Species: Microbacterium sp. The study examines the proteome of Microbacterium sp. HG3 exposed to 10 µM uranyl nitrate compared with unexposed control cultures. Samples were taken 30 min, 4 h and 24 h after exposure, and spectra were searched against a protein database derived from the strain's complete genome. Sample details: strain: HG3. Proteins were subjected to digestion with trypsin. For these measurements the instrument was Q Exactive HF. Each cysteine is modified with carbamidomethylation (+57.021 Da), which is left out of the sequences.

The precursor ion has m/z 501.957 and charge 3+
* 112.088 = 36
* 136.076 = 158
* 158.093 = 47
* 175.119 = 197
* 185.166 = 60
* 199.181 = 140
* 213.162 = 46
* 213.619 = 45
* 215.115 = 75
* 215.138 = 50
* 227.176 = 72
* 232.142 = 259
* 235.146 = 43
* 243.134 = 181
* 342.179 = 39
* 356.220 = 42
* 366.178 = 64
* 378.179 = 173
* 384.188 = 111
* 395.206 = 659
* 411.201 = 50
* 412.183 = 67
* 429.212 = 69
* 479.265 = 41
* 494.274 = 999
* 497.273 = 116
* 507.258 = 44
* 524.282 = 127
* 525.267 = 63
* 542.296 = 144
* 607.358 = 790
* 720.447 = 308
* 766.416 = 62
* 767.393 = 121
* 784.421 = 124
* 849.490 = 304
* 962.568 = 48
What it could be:
1. LGGNSLIELLVYGR (secure)
Calculated monoisotopic mass: 1502.8457 Da; Matched intensity: 92%; Cleavages seen: 10 of 13; Observed mass: 1502.849 Da; Order not fixed by the main ion series: L1-N4
Matched peaks: [(175.119, "y1"), (232.142, "y2"), (395.206, "y3"), (494.274, "y4"), (607.358, "y5"), (720.447, "y6"), (849.490, "y7"), (962.568, "y8"), (342.179, "b4"), (429.212, "b5"), (542.296, "b6"), (784.421, "b8"), (158.093, "y1-NH3"), (215.115, "y2-NH3"), (378.179, "y3-NH3"), (411.201, "b5-H2O"), (412.183, "b5-NH3"), (524.282, "b6-H2O"), (525.267, "b6-NH3"), (766.416, "b8-H2O"), (767.393, "b8-NH3"), (185.166, "internal-LV-CO"), (199.181, "internal-LI-CO"), (213.162, "internal-LV"), (215.138, "internal-IE-CO"), (227.176, "internal-LI"), (243.134, "internal-IE"), (356.220, "internal-LIE"), (112.088, "Imm-R-NH3"), (136.076, "Imm-Y")]